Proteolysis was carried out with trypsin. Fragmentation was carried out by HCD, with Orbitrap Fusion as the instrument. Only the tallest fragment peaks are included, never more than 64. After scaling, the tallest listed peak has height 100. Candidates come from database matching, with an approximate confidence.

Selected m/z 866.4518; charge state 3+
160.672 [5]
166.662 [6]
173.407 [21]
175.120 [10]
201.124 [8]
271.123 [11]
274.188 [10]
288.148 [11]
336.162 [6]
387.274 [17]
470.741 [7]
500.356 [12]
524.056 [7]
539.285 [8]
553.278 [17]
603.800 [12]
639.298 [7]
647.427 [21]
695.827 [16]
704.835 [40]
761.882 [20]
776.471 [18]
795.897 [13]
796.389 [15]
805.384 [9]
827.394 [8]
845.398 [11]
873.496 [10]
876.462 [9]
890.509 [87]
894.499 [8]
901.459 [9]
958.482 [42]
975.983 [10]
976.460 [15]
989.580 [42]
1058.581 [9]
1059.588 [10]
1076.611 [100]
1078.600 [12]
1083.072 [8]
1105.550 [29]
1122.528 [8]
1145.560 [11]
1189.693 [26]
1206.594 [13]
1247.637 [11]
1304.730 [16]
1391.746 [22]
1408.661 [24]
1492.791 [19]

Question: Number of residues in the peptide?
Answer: 23 residues.

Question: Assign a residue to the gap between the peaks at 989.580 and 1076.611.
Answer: Observed 87.031, residue mass 87.032, matched to serine (S).

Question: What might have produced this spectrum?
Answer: MRPGQSTSLFTSDLSVNEFLLVR
Reliability: firm, 99%

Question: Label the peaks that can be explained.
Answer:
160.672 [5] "?"
166.662 [6] "?"
173.407 [21] "?"
175.120 [10] "y1"
201.124 [8] "internal SL"
271.123 [11] "b2-NH3"
274.188 [10] "y2"
288.148 [11] "b2"
336.162 [6] "?"
387.274 [17] "y3"
470.741 [7] "b9-H2O^2"
500.356 [12] "y4"
524.056 [7] "?"
539.285 [8] "?"
553.278 [17] "b10^2"
603.800 [12] "b11^2"
639.298 [7] "b6-H2O"
647.427 [21] "y5"
695.827 [16] "b13-H2O^2"
704.835 [40] "b13^2"
761.882 [20] "?"
776.471 [18] "y6"
795.897 [13] "b15-H2O^2"
796.389 [15] "b15-NH3^2"
805.384 [9] "?"
827.394 [8] "b8-H2O"
845.398 [11] "b8"
873.496 [10] "y7-NH3"
876.462 [9] "?"
890.509 [87] "y7"
894.499 [8] "?"
901.459 [9] "?"
958.482 [42] "b9"
975.983 [10] "b18^2"
976.460 [15] "?"
989.580 [42] "y8"
1058.581 [9] "y9-H2O"
1059.588 [10] "y9-NH3"
1076.611 [100] "y9"
1078.600 [12] "?"
1083.072 [8] "?"
1105.550 [29] "b10"
1122.528 [8] "?"
1145.560 [11] "?"
1189.693 [26] "y10"
1206.594 [13] "b11"
1247.637 [11] "?"
1304.730 [16] "y11"
1391.746 [22] "y12"
1408.661 [24] "b13"
1492.791 [19] "y13"

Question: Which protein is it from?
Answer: Heavy metal-binding domain-containing protein (FEAC_28580, A0A0D8FQK1), residues 24 to 46.